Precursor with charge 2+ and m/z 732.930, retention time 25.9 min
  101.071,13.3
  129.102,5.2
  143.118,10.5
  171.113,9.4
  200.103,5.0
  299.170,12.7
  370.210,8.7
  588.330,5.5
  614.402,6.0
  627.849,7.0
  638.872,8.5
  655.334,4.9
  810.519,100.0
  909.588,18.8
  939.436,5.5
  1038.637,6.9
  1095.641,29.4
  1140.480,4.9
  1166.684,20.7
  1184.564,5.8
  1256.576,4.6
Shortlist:
1. GIQAGEVPVGAVIVR [99%]
Formula: C65H113N19O19
Theoretical neutral mass: 1463.8460 Da
Protein match: tRNA-specific adenosine deaminase (tadA, A0A4P9C608)
Residues: 494-508
Measured neutral mass: 1463.845 Da
Residues the ladder does not order: G1-I2, P8-V9, G10-R15
Matched peaks: y6 614.402, y8 810.519, y9 909.588, y10 1038.637, y11 1095.641, y12 1166.684, b2 171.113, b3 299.170, b4 370.210, b7 655.334, y13-H2O^2+ 638.872, a2 143.118, internal QA 200.103, imm(Q) 101.071

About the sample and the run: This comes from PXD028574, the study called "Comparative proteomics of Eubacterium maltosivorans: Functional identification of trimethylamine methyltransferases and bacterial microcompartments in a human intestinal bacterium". Organism(s): Eubacterium maltosivorans. Conditions of this sample: material: cells; medium: basal medium with 2.5 g/L peptone and 2.5 g/L yeast extract; time: late exponential phase. Peptides were produced with trypsin as the protease. Instrument = Orbitrap Exploris 480; fragmentation = HCD.